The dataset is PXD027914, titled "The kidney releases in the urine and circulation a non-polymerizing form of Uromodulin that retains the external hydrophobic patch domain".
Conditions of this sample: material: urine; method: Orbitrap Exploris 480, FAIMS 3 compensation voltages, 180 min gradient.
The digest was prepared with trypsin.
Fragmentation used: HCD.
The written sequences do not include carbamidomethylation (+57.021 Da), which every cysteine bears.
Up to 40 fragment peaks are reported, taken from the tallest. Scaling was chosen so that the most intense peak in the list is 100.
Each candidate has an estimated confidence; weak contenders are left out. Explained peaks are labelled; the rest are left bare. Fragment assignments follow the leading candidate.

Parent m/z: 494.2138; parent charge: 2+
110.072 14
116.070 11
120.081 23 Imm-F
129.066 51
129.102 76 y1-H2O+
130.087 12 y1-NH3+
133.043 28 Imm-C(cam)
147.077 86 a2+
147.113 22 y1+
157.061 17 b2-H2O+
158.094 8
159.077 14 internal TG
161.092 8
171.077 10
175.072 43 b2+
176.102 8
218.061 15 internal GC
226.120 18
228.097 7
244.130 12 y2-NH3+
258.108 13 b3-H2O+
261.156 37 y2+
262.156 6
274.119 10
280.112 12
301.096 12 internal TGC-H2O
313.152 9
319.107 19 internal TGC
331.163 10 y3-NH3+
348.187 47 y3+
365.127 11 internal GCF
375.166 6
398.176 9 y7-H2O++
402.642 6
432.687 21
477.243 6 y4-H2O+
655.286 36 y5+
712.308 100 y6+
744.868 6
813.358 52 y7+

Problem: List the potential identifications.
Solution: SSTGCFSNK (0.99)

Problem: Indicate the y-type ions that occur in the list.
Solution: y1, y2, y3, y5, y6 and y7.